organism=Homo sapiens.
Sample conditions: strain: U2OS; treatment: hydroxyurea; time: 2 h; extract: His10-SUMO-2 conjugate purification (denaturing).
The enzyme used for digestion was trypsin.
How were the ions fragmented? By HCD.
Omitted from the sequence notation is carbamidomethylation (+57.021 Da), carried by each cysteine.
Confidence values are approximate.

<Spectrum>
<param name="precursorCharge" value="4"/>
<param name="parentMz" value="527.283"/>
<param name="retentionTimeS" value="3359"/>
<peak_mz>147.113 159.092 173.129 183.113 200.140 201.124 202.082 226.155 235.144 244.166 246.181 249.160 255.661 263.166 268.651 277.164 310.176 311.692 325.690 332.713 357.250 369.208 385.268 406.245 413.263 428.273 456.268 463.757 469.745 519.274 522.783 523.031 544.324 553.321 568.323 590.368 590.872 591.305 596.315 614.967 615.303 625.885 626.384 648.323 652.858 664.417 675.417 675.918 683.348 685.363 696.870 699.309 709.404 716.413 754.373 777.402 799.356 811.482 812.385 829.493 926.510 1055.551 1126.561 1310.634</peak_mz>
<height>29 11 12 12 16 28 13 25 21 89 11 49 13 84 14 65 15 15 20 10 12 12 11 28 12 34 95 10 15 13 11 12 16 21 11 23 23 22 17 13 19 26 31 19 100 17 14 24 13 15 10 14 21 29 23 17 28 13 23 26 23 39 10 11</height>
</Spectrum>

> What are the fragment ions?
y1 +K 147.11, y2 +P 244.17, y3 +L 357.25, y6 +HGL 664.42, y6(2+) 332.71, y7 +F 811.48, y7(2+) 406.25, y8 +D 926.51, y8(2+) 463.76, y9 +E 1055.55, y12(2+) +SNI 685.36, y14(2+) +PS 777.40, b4 456.27, b5 +P 553.32, b5(2+) 277.16, b6(2+) +P 325.69, b7(2+) +S 369.21, b9(2+) +SN 469.75, b12(2+) +IED 648.32, y2-18 226.16, y9-18(2+) 519.27, b5-17(2+) 268.65, a4 428.27, p-18(4+) 522.78, p-17(4+) 523.03

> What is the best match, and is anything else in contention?
* [Carbamyl]-KRGAPPSSNIEDFHGLLPK | 0.99

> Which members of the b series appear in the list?
b4, b5, b6, b7, b9 and b12.

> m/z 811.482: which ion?
You are looking at y7 at m/z 811.482, which corresponds to the last 7 residues (FHGLLPK), charge 1+.

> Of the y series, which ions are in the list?
y1, y2, y3, y6, y7, y8, y9, y12 and y14.